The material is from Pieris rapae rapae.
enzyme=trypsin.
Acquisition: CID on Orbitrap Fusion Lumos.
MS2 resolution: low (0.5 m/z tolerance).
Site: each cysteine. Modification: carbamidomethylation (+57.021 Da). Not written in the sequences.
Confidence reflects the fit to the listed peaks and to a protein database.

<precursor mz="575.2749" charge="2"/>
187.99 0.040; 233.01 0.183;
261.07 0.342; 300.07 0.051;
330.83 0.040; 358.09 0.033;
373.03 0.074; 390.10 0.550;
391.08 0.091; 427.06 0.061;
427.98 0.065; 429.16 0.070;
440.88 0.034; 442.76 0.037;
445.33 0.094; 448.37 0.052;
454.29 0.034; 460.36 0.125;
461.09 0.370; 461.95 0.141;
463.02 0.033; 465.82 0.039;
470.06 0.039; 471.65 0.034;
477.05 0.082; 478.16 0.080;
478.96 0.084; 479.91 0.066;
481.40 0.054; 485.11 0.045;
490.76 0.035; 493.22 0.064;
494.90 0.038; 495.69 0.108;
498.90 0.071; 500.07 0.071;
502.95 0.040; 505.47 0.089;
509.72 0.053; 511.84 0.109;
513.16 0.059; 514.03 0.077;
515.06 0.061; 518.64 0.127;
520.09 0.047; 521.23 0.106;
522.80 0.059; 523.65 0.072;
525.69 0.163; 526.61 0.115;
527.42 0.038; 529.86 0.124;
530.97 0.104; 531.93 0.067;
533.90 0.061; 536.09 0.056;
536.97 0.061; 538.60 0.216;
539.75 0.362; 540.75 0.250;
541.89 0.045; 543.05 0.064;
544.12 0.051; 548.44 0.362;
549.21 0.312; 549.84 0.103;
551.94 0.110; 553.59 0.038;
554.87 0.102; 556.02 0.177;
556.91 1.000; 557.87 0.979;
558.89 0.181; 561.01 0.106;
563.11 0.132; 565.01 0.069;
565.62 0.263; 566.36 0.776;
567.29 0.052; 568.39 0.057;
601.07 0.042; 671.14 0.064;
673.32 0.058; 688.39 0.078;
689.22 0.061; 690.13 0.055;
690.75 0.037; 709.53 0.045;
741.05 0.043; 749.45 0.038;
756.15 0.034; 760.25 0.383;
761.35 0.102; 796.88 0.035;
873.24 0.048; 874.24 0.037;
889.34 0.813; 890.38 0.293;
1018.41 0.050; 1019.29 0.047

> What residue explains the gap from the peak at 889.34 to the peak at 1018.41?
The interval measures 129.07 and matches glutamate (E), residue mass 129.04.

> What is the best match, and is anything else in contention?
1) MEESVLANEK	very strong

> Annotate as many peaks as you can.
461.09 (y4); 673.32 (y6); 889.34 (y8); 445.33 (y8(2+)); 1018.41 (y9); 261.07 (b2); 477.05 (b4); 671.14 (b6-18); 233.01 (a2); 390.10 (y3 or b3); 760.25 (y7 or b7); 566.36 (precursor-18(2+)); 461.95 (y4+i); 890.38 (y8+i)

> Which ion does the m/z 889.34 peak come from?
You are looking at y8 at m/z 889.34, which corresponds to the last 8 residues (ESVLANEK), charge 1+.

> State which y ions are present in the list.
y4, y6, y8 and y9.

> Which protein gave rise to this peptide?
Uncharacterized protein (PIBRA_LOCUS14461, A0A9P0U436, Pieris brassicae), residues 716 to 725 (shared; other genes: 1).